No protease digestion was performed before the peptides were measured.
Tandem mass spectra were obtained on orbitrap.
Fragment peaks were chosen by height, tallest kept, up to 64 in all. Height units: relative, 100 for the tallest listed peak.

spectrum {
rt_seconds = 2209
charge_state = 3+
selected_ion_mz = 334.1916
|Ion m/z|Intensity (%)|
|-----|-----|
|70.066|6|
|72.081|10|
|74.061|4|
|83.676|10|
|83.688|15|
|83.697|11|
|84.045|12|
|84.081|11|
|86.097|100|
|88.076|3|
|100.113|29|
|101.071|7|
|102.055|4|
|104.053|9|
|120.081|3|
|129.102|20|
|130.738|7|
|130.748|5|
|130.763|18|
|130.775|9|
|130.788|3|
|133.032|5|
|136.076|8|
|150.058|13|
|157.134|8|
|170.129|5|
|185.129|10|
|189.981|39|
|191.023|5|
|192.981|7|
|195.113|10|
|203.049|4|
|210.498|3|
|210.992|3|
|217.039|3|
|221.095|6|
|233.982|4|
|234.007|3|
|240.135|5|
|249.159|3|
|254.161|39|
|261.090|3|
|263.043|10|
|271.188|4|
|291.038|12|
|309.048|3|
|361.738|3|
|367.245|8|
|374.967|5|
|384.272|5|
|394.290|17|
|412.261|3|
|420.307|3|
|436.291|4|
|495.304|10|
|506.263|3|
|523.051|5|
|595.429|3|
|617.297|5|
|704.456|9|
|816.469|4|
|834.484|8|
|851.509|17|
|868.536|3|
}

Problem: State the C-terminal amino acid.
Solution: Methionine (M).

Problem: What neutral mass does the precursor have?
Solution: 999.553 Da, obtained as 3 × (m/z − 1.00728).

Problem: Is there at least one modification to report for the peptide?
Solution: No, none.

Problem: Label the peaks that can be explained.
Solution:
150.058 → y1
506.263 → y4
254.161 → b2
367.245 → b3
495.304 → b4
361.738 → b6(2+)
851.509 → b7
261.090 → y2-H2O
617.297 → y5-NH3
704.456 → b6-H2O
834.484 → b7-NH3
70.066 → imm P
72.081 → imm V
84.045 → imm E-H2O
84.081 → imm K-NH3
86.097 → imm L/I
101.071 → imm Q
102.055 → imm E
104.053 → imm M

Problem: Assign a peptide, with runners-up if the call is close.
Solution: RPIQKVEM
Chance of being right: 99%

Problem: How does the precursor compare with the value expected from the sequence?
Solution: Calculation gives m/z 334.1918, hence an error of -0.6 ppm.

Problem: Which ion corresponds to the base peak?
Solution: The identity of the m/z 86.097 peak is imm L/I: the immonium ion of leucine or isoleucine.

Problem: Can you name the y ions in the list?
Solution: y1 and y4.

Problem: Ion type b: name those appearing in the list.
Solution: b2, b3, b4, b6 and b7.